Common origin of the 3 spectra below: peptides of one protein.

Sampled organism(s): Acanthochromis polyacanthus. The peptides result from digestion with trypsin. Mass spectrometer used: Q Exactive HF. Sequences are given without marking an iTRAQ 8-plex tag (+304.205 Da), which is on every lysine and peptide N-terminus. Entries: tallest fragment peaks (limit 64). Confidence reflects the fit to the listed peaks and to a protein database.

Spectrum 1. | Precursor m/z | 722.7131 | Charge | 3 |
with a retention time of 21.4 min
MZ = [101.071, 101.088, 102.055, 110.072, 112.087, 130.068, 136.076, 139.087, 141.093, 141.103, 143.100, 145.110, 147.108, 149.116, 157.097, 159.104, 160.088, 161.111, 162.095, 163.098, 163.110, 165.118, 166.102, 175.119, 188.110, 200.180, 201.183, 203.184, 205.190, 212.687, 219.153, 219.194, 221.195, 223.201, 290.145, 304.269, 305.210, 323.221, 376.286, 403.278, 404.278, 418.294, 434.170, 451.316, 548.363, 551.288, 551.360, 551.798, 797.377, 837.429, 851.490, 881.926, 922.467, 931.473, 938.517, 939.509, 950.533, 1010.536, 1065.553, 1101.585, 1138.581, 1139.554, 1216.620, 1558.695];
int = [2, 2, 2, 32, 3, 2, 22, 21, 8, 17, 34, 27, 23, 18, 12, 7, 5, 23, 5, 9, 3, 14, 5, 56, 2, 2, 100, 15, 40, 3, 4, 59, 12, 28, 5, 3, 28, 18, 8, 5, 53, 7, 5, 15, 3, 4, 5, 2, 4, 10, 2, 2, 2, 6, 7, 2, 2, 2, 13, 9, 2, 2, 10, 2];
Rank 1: VFGDNIDYSEKDR
Probability: 99%
Fragment annotation:
- 102.055: imm E
- 112.087: imm R-NH3
- 136.076: imm Y
- 175.119: y1
- 290.145: y2
- 305.210: cleaved tag
- 376.286: a1
- 404.278: b1
- 434.170: internal-FGDN
- 551.288: y6^2
- 551.360: b2
- 837.429: b5
- 851.490: y4
- 881.926: y12^2
- 938.517: y5
- 950.533: b6
- 1065.553: b7
- 1101.585: y6
- 1216.620: y7

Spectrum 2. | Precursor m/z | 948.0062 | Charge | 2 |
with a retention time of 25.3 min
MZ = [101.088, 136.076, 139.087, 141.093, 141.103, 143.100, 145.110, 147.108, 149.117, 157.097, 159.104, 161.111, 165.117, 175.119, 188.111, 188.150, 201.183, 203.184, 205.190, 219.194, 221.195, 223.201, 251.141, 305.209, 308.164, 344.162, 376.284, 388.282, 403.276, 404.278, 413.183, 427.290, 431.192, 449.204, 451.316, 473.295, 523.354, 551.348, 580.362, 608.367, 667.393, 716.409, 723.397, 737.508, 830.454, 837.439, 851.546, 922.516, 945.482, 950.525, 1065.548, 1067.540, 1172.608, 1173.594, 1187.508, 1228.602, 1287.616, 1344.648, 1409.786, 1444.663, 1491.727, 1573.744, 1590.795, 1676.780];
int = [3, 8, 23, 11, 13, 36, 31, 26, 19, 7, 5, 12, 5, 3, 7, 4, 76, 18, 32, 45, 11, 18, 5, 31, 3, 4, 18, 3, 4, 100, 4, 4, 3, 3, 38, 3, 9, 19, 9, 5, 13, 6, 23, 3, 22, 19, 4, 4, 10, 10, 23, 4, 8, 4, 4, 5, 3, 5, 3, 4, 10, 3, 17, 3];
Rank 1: VFGDNIDYSEK
Probability: 99%
Fragment annotation:
- 136.076: imm Y
- 305.209: cleaved tag
- 376.284: a1
- 404.278: b1
- 451.316: y1
- 523.354: a2
- 551.348: b2
- 580.362: y2
- 608.367: b3
- 667.393: y3
- 723.397: b4
- 830.454: y4
- 837.439: b5
- 945.482: y5
- 950.525: b6
- 1065.548: b7
- 1172.608: y7
- 1228.602: b8
- 1287.616: y8
- 1344.648: y9
- 1444.663: b10
- 1491.727: y10

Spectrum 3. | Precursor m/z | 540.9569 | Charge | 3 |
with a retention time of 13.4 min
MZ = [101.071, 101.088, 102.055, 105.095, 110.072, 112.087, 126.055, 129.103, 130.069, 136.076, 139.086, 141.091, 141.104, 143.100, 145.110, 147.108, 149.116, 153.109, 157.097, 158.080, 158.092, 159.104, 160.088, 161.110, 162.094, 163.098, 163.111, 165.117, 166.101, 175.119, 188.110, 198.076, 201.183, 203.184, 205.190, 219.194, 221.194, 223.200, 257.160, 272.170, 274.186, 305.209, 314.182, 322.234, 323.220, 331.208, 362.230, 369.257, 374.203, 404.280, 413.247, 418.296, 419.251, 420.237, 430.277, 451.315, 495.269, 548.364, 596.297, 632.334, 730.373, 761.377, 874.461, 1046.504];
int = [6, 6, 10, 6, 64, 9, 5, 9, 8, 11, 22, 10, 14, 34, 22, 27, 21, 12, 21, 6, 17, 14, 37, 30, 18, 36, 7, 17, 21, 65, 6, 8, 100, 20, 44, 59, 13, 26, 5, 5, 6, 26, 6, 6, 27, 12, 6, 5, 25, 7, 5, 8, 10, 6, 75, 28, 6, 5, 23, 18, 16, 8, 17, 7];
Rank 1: NRGDLESDVGVR
Probability: 99%
Fragment annotation:
- 102.055: imm E
- 112.087: imm R-NH3
- 158.092: y1-NH3
- 175.119: y1
- 257.160: y2-NH3
- 274.186: y2
- 305.209: cleaved tag
- 314.182: y3-NH3
- 331.208: y3
- 374.203: b4^2
- 413.247: y4-NH3
- 419.251: b1
- 430.277: y4
- 495.269: b6^2
- 596.297: b8^2
- 632.334: y6
- 730.373: b4-NH3
- 761.377: y7
- 874.461: y8
- 1046.504: y10

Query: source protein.
Sodium/potassium-transporting ATPase subunit beta (A0A3Q1HZ68).

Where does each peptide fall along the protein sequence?
NRGDLESDVGVR (133-144), VFGDNIDYSEK (275-285), VFGDNIDYSEKDR (275-287).

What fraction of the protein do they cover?
25 of the 301 residues, or 8%.